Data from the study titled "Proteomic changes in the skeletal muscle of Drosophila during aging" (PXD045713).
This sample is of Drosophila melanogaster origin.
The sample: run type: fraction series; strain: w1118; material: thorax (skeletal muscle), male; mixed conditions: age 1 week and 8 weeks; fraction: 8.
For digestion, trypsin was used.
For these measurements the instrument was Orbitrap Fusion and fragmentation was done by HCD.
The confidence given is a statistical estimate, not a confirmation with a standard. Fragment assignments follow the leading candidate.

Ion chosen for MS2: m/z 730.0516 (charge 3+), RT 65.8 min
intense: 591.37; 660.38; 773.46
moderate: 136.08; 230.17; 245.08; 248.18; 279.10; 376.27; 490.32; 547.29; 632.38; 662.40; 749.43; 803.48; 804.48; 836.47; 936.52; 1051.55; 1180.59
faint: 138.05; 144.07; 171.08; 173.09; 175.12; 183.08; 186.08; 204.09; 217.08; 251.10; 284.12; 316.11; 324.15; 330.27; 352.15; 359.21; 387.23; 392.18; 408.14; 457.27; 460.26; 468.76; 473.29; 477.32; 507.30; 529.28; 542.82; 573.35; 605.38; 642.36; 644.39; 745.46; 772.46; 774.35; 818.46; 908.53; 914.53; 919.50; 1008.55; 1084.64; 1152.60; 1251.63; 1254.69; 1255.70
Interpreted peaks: 376.27: y1, 490.32: y2, 591.37: y3, 662.40: y4, 749.43: y5, 836.47: y6, 1008.55: y8, 359.21: b1, 460.26: b2, 547.29: b3, 660.38: b4, 773.46: b5, 936.52: b6, 1051.55: b7, 1180.59: b8, 1251.63: b9, 473.29: y2-NH3, 573.35: y3-H2O, 644.39: y4-H2O, 818.46: y6-H2O, 919.50: y7-H2O, 529.28: b3-H2O, 642.36: b4-H2O, 632.38: a4, 745.46: a5, 908.53: a6, 1152.60: a8, 173.09: int AT, 217.08: int DE-CO, 245.08: int DE, 251.10: int YD-CO, 279.10: int YD, 316.11: int DEA, 392.18: int LYD, 408.14: int YDE, 136.08: imm Y, 230.17: tag ion
First choice: [TMT6plex]-ETSLLYDEATSSATNK[TMT6plex]
Probability: 99%
Competing matches: none in contention
Modifications: a TMT 6/10/11-plex tag on the N-terminus and a TMT 6/10/11-plex tag on K16
Calculated mass: 2187.1313 Da
Matched intensity: 83%
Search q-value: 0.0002
Stretches of unproven order: none